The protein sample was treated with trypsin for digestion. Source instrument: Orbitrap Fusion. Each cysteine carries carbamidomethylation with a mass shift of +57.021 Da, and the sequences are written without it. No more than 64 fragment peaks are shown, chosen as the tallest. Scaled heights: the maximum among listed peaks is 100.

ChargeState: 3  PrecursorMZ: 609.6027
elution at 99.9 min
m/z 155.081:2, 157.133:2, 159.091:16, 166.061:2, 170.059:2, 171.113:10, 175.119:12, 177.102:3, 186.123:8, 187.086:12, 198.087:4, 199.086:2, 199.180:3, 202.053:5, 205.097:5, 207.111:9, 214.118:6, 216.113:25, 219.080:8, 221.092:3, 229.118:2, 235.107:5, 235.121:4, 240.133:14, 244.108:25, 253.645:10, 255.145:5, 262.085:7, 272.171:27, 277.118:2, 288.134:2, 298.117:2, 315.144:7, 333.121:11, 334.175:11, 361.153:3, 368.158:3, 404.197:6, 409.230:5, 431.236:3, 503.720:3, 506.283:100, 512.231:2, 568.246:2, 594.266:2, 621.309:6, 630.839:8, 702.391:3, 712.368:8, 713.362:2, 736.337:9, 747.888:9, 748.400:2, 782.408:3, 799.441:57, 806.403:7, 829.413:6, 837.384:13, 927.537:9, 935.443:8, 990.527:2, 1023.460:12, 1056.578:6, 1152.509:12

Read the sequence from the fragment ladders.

Precursor: m/z 609.6027; charge: 3+; neutral mass: 1825.786 Da.

y ladder, starting at 19.018 for water plus a proton, read from the C-terminus:
y1 175.119: +156.101 = R
y2 272.171: +97.052 = P
y3 409.230: +137.059 = H
y4 506.283: +97.053 = P
y5 621.309: +115.026 = D
y6 736.337: +115.028 = D
y7 837.384: +101.047 = T
y8 1023.460: +186.076 = W
y9 1152.509: +129.049 = E
What is left from the last y ion to MH+: 674.28 = a gap (residues unknown)

For the b series, read from the N-terminus and start from a proton (1.007):
b2 244.108: +243.101 = tentatively D + Q, or E + N, or G + W, order unknown
b3 315.144: +71.036 = A

b 315.144 plus y 1152.509 differs from the neutral mass plus two protons by 360.15 = a gap (residues unknown)

That gives {243.101}A{360.15}EWTDDPHPR; these steps do not settle the rest.

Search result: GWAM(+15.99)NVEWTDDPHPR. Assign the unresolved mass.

Gap 243.101 -> GW (243.101)
Gap 360.15 -> M(+15.99)NV (360.147)
Its calculated mass is 1825.784 Da, and the precursor gives 1825.786.

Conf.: 98%
Fragment matches: 175.119 [y1] | 272.171 [y2] | 409.230 [y3] | 506.283 [y4] | 253.645 [y4++] | 621.309 [y5] | 736.337 [y6] | 837.384 [y7] | 1023.460 [y8] | 512.231 [y8++] | 1152.509 [y9] | 244.108 [b2] | 315.144 [b3] | 255.145 [y2-NH3] | 503.720 [y8-NH3++] | 568.246 [y9-NH3++] | 216.113 [a2] | 186.123 [internal-NV-CO] | 214.118 [internal-NV] | 219.080 [internal-AM(+15.99)] | 229.118 [internal-VE] | 262.085 [internal-M(+15.99)N] | 288.134 [internal-WT] | 333.121 [internal-AM(+15.99)N] | 361.153 [internal-M(+15.99)NV] | 159.091 [immonium W]
Probable second peptide in the scan: GIYAYGFEKPSAIQQR (3+, m/z 609.99): 171.113 [b2] | 334.175 [b3] | 431.236 [y3] | 702.391 [y6] | 799.441 [y7] | 927.537 [y8] | 1056.578 [y9]